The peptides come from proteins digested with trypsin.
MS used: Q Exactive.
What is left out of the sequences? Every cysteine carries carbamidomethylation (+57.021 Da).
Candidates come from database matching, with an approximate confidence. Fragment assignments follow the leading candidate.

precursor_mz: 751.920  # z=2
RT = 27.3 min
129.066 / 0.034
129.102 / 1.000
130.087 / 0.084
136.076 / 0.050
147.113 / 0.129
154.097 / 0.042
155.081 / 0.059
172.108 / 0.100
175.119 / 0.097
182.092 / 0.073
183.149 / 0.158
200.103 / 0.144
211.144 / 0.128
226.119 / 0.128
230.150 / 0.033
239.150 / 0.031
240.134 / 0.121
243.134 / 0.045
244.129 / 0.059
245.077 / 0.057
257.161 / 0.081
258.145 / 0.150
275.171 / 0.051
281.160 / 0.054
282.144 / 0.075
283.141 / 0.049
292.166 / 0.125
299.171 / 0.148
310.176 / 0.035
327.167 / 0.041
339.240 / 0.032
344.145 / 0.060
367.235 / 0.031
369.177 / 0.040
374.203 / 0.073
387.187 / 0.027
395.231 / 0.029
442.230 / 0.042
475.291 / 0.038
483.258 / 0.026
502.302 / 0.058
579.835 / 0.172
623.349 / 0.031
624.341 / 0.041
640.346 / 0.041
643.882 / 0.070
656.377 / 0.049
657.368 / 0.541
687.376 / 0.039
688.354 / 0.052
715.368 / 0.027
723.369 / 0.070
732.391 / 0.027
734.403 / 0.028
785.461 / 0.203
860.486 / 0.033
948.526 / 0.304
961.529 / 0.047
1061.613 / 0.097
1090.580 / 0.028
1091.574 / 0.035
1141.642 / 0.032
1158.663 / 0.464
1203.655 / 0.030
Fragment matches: 175.119 [y1]; 657.368 [y6]; 785.461 [y7]; 948.526 [y8]; 1061.613 [y9]; 1158.663 [y10]; 579.835 [y10^2]; 643.882 [y11^2]; 442.230 [b4]; 257.161 [y2-NH3]; 640.346 [y6-NH3]; 1141.642 [y10-NH3]; 327.167 [b3-H2O]; 283.141 [internal PGQ]; 339.240 [internal KPI]; 483.258 [internal PGQTV]; 502.302 [internal KPIY]; 656.377 [internal PIYKPG]; 136.076 [Imm-Y]
Hits:
1. TDKPIYKPGQTVR: confident, 99%
Chemical formula: C67H111N19O20
Calculated monoisotopic mass: 1501.8253 Da
Share of listed intensity explained: 39%
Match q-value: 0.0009
Precursor neutral mass: 1501.825 Da
Stretches of unproven order: T1-D2, P8-V12
Further peaks fit a co-eluting peptide: QAVLETKQETVQK, 2+, precursor 751.41. Ions: 147.113 [y1]; 200.103 [b2]; 275.171 [y2]; 299.171 [b3]; 475.291 [y4]; 732.391 [y6]; 860.486 [y7]; 961.529 [y8]; 1090.580 [y9]; 1203.655 [y10]